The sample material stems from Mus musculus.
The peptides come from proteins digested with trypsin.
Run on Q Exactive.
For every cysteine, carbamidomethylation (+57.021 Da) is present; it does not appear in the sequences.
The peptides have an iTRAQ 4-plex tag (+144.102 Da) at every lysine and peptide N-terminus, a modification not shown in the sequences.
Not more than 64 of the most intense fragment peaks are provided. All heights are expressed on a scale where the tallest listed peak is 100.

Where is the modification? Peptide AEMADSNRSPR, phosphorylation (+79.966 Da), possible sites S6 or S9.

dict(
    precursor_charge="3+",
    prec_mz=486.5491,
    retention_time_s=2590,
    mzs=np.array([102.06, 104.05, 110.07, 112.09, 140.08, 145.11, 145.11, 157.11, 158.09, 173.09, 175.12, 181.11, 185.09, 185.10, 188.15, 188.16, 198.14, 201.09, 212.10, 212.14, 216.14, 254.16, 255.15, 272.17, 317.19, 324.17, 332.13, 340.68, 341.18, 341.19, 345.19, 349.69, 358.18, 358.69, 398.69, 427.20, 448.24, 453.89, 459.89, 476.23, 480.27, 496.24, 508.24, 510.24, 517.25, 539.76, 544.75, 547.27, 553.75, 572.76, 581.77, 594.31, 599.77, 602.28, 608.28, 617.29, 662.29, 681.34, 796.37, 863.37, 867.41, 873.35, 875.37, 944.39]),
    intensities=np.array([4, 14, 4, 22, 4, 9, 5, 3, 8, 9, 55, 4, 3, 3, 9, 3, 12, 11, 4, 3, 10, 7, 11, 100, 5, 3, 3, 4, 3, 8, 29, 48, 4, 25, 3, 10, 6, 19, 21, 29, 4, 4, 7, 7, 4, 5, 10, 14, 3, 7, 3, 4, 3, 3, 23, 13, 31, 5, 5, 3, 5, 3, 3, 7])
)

The ion evidence from b8^2+ at 510.24 and b7 at 863.37 matches a modified S9 and not a modification on S6. The position is S9, as in AEMADSNRS[+79.9663]PR.

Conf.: 0.99
Explained peaks: 102.06 (immonium E), 104.05 (immonium M), 112.09 (immonium R-NH3), 145.11 (intact tag), 157.11 (y1-H2O), 158.09 (y1-NH3), 175.12 (y1), 188.15 (a1), 216.14 (b1), 254.16 (y2-H2O), 255.15 (y2-NH3), 272.17 (y2), 317.19 (a2), 332.13 (internal EMA), 341.19 (y3-H3PO4), 345.19 (b2), 349.69 (y6-H3PO4^2+), 358.18 (internal SNR), 448.24 (a3), 453.89 (parent-H3PO4^3+), 476.23 (b3), 508.24 (y9-H3PO4^2+), 510.24 (b8^2+), 544.75 (b9-H3PO4^2+), 547.27 (b4), 572.76 (y10-H3PO4^2+), 662.29 (b5), 863.37 (b7)